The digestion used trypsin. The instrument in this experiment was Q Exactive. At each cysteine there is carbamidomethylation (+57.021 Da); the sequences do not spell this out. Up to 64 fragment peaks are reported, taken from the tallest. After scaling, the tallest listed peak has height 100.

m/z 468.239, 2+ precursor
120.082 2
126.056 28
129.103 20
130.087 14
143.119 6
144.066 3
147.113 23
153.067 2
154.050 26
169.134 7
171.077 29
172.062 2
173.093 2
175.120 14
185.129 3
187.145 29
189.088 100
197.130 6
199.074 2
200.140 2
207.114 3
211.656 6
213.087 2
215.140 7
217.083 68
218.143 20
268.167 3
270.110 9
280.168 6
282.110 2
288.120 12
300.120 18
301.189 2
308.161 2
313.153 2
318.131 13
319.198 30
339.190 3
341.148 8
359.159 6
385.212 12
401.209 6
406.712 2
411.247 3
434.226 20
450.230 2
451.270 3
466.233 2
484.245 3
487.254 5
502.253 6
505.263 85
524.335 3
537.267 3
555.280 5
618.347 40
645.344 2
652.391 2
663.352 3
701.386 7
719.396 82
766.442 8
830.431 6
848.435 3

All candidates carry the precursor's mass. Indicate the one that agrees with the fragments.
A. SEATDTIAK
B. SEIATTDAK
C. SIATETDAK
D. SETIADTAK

Choice D (SETIADTAK). Matched b and y ions: 5 for A, 7 for B, 4 for C and 10 for D.

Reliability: 99%
Peak labels: 147.11: y1, 319.20: y3, 434.23: y4, 505.26: y5, 618.35: y6, 719.40: y7, 848.44: y8, 217.08: b2, 318.13: b3, 502.25: b5, 129.10: y1-H2O, 130.09: y1-NH3, 200.14: y2-H2O, 301.19: y3-H2O, 487.25: y5-H2O, 701.39: y7-H2O, 830.43: y8-H2O, 199.07: b2-H2O, 300.12: b3-H2O, 484.25: b5-H2O, 189.09: a2, 173.09: int. TA, 185.13: int. IA, 187.15: int. TI-CO, 197.13: int. TI-H2O, 215.14: int. TI, 270.11: int. ADT-H2O, 288.12: int. ADT, 359.16: int. ADTA